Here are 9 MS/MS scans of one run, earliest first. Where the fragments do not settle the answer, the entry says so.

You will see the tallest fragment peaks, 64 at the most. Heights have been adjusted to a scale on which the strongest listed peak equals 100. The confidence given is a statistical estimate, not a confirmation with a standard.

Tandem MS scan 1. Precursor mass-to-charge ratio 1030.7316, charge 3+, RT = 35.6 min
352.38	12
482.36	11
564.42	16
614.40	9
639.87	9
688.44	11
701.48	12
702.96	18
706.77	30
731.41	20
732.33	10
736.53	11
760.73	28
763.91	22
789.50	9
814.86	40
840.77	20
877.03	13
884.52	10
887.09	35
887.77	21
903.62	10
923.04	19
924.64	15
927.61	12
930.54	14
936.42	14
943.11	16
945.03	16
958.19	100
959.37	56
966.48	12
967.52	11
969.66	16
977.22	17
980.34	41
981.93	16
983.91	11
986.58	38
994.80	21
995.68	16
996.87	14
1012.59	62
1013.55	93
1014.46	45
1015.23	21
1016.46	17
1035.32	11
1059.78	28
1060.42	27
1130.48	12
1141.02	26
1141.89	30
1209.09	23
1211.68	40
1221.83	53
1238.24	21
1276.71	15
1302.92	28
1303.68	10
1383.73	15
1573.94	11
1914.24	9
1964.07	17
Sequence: not identified

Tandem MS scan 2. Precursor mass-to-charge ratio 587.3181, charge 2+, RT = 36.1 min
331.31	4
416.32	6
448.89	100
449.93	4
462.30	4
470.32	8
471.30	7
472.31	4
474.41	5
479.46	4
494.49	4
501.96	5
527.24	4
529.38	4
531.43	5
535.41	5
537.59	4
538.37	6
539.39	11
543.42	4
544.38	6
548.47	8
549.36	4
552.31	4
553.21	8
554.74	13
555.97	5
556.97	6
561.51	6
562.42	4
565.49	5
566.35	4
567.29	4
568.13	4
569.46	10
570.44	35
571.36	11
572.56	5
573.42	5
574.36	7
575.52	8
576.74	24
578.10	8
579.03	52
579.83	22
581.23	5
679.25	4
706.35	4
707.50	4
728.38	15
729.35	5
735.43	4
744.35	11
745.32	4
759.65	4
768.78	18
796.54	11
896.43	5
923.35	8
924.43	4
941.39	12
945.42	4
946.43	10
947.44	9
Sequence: no confident match

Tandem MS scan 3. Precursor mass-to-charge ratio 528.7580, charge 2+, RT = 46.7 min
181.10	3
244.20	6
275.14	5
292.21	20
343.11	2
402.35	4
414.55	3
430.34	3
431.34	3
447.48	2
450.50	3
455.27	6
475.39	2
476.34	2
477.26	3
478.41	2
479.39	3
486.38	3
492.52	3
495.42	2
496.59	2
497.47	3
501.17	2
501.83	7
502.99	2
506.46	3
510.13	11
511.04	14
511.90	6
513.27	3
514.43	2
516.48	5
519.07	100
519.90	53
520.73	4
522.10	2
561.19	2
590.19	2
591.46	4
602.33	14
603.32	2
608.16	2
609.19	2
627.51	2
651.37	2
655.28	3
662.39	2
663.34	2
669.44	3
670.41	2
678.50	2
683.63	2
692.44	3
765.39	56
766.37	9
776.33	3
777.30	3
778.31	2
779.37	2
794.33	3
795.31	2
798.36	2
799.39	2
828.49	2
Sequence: YQYAELNR
Match probability: 0.45
Other candidates: another sequence or form (prob. 0.55)
Marked peaks: 275.14 b2-NH3; 292.21 b2; 402.35 y3; 455.27 b3; 513.27 y4-H2O; 602.33 y5; 603.32 y5 isotope; 655.28 b5; 765.39 y6; 766.37 y6 isotope

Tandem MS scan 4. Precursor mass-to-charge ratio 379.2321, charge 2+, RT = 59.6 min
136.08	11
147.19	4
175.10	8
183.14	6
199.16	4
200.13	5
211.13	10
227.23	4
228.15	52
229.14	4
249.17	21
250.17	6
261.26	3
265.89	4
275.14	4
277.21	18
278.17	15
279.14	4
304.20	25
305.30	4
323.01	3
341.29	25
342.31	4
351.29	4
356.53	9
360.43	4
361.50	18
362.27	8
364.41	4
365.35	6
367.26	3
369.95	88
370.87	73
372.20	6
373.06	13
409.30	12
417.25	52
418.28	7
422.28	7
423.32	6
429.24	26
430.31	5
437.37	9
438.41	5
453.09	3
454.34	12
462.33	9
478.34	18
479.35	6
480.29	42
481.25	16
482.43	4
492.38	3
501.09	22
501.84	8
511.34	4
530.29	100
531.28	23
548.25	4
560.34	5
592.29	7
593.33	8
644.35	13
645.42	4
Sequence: LGGLIER
Match probability: 0.30
Other candidates: LGGLLER (prob. 0.30); another sequence or form (prob. 0.40)
Marked peaks (top candidate): 175.10 y1; 200.13 a3; 228.15 b3; 304.20 y2; 341.29 b4; 369.95 precursor-H2O 2+; 417.25 y3; 418.28 y3 isotope; 454.34 b5; 530.29 y4; 531.28 y4 isotope; 644.35 y6; 645.42 y6 isotope

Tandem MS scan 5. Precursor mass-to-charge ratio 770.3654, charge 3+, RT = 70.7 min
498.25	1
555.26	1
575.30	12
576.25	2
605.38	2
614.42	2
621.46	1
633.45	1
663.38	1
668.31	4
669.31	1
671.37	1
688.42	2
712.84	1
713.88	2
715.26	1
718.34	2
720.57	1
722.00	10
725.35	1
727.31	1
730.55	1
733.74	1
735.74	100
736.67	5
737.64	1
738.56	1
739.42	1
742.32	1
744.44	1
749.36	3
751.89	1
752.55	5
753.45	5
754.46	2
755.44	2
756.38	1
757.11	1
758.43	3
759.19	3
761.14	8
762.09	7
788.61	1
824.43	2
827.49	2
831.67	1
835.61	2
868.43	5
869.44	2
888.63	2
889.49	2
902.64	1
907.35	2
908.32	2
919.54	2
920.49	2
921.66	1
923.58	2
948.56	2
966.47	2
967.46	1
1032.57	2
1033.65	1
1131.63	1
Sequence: unassigned

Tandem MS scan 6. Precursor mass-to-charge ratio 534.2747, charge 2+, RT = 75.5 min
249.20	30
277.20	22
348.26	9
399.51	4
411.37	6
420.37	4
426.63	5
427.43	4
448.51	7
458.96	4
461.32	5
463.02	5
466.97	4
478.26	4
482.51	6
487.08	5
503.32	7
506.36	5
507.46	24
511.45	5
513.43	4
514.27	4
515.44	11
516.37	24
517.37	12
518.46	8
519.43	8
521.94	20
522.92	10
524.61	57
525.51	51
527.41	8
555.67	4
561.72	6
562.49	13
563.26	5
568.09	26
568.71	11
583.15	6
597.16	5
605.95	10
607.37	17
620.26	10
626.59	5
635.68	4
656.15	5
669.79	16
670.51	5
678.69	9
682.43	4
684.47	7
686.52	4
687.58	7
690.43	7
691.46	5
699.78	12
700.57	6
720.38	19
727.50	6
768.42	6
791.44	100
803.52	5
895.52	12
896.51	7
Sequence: YLALEMAEK
Match probability: 0.45
Other candidates: another sequence or form (prob. 0.55)
Marked peaks: 249.20 a2; 277.20 b2; 348.26 b3; 461.32 b4; 478.26 y4; 607.37 y5; 720.38 y6; 791.44 y7

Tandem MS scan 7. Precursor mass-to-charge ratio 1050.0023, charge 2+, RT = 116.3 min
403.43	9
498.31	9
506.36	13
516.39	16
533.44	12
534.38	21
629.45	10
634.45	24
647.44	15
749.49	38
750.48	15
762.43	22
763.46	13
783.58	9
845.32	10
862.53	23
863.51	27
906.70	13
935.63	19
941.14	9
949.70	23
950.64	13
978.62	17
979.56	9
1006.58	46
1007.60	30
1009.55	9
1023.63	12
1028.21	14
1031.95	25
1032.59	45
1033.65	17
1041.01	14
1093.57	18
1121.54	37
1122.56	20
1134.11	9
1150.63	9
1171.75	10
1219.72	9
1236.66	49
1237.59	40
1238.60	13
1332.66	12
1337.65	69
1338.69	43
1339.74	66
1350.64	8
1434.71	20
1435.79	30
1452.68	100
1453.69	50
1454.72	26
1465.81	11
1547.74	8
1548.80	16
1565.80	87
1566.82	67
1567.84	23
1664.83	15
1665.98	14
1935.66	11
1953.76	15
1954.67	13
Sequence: NIM[+15.9949]ETSAVC[+57.0215]VTDKAIDGMK
Match probability: 0.15
Other candidates: [-17.0265]-QTTGLYQASGVTFDNSDLAK (prob. 0.10); another sequence or form (prob. 0.75)
Marked peaks (top candidate): 634.45 y6; 762.43 y7; 845.32 b8-NH3; 862.53 b8; 978.62 y9; 979.56 y9 isotope; 1041.01 precursor-H2O 2+; 1093.57 a10; 1121.54 b10; 1122.56 b10 isotope; 1219.72 y11-H2O; 1237.59 y11; 1238.60 y11 isotope; 1337.65 b12; 1338.69 b12 isotope; 1465.81 b13

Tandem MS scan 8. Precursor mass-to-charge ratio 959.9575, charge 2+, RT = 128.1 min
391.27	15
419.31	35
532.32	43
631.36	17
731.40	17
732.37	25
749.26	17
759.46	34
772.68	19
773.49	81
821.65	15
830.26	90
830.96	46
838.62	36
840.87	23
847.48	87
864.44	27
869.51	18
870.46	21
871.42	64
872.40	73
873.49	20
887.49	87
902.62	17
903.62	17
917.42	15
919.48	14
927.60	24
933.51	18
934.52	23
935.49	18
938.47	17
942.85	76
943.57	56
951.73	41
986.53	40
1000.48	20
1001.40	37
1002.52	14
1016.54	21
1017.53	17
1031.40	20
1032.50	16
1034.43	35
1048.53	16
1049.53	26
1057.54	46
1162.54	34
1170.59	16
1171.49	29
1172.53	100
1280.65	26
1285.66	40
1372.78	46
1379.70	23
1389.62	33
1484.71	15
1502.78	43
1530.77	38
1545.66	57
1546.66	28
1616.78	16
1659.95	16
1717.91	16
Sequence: FINPYNGLEPYSWYR
Match probability: 0.75
Other candidates: another sequence or form (prob. 0.25)
Marked peaks: 731.40 b6-H2O; 732.37 b6-NH3; 749.26 b6; 830.26 y13 2+; 871.42 y6; 919.48 b8; 1000.48 y7; 1031.40 b9-NH3; 1032.50 b9-NH3 isotope; 1048.53 b9; 1170.59 y9; 1280.65 a11

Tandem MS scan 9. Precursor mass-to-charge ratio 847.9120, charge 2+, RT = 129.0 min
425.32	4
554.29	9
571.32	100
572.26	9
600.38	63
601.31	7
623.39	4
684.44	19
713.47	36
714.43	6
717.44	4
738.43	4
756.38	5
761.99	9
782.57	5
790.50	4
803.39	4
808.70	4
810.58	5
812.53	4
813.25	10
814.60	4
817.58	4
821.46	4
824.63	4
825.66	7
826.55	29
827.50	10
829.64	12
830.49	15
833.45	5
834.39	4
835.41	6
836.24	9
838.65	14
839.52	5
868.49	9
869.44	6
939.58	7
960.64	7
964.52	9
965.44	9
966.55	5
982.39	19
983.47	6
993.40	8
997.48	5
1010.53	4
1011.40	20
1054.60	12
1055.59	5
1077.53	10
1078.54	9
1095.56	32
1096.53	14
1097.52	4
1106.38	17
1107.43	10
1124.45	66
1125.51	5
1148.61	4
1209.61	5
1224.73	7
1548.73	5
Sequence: [-17.0265]-QLM[+15.9949]VEGNPNIQTSHK
Match probability: 0.60
Other candidates: GGEAERITVQAFC[+57.0215]EK (prob. 0.05); another sequence or form (prob. 0.35)
Marked peaks (top candidate): 600.38 y5; 601.31 y5 isotope; 713.47 y6; 714.43 y6 isotope; 827.50 y7; 868.49 b8; 869.44 b8 isotope; 964.52 b9-H2O; 982.39 b9; 983.47 b9 isotope; 1077.53 b10-H2O; 1095.56 y10; 1096.53 y10 isotope; 1224.73 y11; 1548.73 b14

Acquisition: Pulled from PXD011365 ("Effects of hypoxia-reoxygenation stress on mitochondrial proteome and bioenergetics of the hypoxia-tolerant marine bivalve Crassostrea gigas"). Source species: Magallana gigas. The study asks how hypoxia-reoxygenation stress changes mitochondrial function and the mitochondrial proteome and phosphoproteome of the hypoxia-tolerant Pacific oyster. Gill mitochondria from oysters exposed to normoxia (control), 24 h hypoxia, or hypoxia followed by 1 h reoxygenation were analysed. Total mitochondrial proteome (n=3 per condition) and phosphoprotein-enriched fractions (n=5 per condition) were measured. Conditions of this sample: material: gill mitochondria; extract: phosphoprotein-enriched mitochondrial proteins. Peptides were produced with trypsin as the protease. Fragmentation | CID. The fragment scans are low resolution (about ±0.5 m/z).